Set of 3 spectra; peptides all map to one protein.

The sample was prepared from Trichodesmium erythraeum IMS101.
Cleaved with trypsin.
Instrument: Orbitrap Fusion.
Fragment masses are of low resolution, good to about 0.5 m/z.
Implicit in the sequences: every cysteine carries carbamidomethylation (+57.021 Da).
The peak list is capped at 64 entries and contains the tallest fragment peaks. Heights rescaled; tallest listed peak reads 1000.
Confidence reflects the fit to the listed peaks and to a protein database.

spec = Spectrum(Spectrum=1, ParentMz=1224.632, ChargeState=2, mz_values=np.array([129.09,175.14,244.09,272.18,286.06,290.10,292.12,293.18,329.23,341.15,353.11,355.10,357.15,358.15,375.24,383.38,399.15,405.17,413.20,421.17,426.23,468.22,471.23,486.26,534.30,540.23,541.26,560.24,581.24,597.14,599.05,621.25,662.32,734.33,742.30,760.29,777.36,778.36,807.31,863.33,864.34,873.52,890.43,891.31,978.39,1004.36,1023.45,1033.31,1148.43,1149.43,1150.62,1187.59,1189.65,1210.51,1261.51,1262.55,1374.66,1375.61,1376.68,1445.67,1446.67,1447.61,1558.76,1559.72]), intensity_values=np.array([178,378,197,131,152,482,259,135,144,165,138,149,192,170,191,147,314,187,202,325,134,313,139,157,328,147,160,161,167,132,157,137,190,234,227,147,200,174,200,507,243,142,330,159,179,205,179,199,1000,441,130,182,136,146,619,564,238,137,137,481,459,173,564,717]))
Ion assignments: 1148.43 is y10 | 1261.51 is y11 | 1262.55 is y11 M+1 | 1558.76 is y14 | 863.33 is y7 | 290.10 is y2 | 1445.67 is y13 | 1446.67 is y13 M+1 | 1149.43 is y10 M+1 | 175.14 is y1 | 890.43 is b7 | 534.30 is b4 | 421.17 is b3 | 292.12 is b2 | 864.34 is y7 M+1 | 1374.66 is y12 | 734.33 is y6 | 777.36 is b6 | 662.32 is b5 | 405.17 is y3 | 1187.59 is b10 | 978.39 is y8 | 891.31 is b7 M+1 | 760.29 is b6-17 | 873.52 is b7-17 | 621.25 is y5 | 1375.61 is y12 M+1 | 272.18 is y2-18
Peptide: YKELQDIIAILGLDELSEDDR
Estimated probability: 99%

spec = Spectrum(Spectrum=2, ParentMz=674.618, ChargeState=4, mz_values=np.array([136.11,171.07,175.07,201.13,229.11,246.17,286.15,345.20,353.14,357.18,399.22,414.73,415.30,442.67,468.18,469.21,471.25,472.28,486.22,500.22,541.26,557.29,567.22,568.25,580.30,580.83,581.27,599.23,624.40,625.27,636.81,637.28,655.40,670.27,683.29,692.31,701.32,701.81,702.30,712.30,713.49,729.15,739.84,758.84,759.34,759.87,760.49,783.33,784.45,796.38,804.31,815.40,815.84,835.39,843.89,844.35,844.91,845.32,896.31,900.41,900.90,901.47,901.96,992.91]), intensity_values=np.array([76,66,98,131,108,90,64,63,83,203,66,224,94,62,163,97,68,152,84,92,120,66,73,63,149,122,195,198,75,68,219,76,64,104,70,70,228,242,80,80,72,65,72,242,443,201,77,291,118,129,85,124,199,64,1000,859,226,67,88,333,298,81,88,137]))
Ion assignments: 843.89 is y15^2 | 759.34 is y13^2 | 900.41 is y16^2 | 783.33 is b7 | 701.81 is y12^2 | 414.73 is y7^2 | 636.81 is y11^2 | 815.84 is y14^2 | 599.23 is b5 | 581.27 is b5-18 | 468.18 is b4-18 or y12^3 | 472.28 is y8^2 | 580.30 is y10^2 | 992.91 is y18^2 | 784.45 is b7 M+1 | 229.11 is y2-17 | 670.27 is prec-18^4 | 175.07 is y1 | 246.17 is y2 | 896.31 is b8 | 486.22 is b4 | 353.14 is b3-18 | 557.29 is y5 | 345.20 is y3
Peptide: ELQDIIAILGLDELSEDDRLVVAR
Estimated probability: 99%

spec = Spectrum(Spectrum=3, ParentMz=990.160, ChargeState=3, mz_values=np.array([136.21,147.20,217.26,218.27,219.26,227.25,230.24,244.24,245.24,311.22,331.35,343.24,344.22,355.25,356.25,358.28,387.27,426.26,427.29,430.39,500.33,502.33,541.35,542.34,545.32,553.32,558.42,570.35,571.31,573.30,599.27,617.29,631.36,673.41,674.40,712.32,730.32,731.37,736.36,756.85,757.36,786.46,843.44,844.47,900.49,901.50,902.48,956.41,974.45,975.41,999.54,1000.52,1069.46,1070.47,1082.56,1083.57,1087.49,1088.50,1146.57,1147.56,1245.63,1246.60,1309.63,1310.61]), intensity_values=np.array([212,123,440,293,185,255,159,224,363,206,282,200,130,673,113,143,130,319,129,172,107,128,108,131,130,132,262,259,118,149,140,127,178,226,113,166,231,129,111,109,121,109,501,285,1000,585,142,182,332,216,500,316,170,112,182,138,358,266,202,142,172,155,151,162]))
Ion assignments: 900.49 is y9 | 901.50 is y9 M+1 | 843.44 is y8 | 999.54 is y10 | 217.26 is a2 | 245.24 is b2 | 1087.49 is b10 | 974.45 is b9 | 1000.52 is y10 M+1 | 844.47 is y8 M+1 | 331.35 is y3 | 1088.50 is b10 M+1 | 558.42 is y5 | 673.41 is y6 | 975.41 is b9 M+1 | 136.21 is imm Y | 1146.57 is y11 | 956.41 is b9-18 | 631.36 is b6 | 430.39 is y4 | 1069.46 is b10-18 | 712.32 is b13-18^2 | 1310.61 is b24-18^2 | 1309.63 is y12 | 358.28 is b3 | 1147.56 is y11 M+1 | 502.33 is b5 | 147.20 is y1 | 757.36 is b14^2 | 674.40 is y6 M+1 | 1070.47 is b10-18 M+1 | 786.46 is y7 | 541.35 is y5-17 | 500.33 is y10^2
Peptide: MILSGELDDLPEQAFYM(ox)VGGIDQVIAK
Estimated probability: 99%

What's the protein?
ATP synthase subunit beta (atpD, Q10Z38).

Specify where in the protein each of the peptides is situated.
YKELQDIIAILGLDELSEDDR (388-408), ELQDIIAILGLDELSEDDRLVVAR (390-413), MILSGELDDLPEQAFYMVGGIDQVIAK (450-476).

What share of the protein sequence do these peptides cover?
A total of 53 of 484 residues (11%).